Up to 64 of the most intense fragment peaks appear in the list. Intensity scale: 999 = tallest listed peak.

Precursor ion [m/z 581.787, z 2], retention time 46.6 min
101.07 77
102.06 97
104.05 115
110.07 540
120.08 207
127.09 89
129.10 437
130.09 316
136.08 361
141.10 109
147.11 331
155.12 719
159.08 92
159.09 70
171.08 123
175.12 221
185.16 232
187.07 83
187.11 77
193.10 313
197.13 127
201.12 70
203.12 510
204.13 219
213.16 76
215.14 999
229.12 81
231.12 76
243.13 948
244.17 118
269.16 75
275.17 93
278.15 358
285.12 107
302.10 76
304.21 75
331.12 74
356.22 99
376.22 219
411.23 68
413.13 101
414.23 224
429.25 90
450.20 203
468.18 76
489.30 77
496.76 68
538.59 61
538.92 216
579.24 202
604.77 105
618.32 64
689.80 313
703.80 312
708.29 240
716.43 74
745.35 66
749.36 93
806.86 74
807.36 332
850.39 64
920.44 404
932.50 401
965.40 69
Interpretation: IEIVEEGDMK - high, 99%
Chemical formula: C49H83N11O19S
Calculated monoisotopic mass: 1161.5587 Da
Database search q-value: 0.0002
From protein: Cold shock domain-containing protein E1 (CSDE1, O75534)
Residues: 619-628
Neutral mass: 1161.559 Da
Order not shown by the fragments: I1-E2, G7-D8
Explained peaks:
immonium E 102.06
immonium M 104.05
y1-H2O 129.10
y1-NH3 130.09
y1 147.11
a2 215.14
b2 243.13
y2 278.15
internal-EGD 302.10
b3 356.22
y4 450.20
y5 579.24
y6 708.29
y7 807.36
y8 920.44

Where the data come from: The biological source of the sample is Homo sapiens. The sample: material: brain microvessels; extract: tryptic peptides (FASP). Digestion enzyme: trypsin. The instrument in this experiment was Q Exactive HF; ions were fragmented by HCD.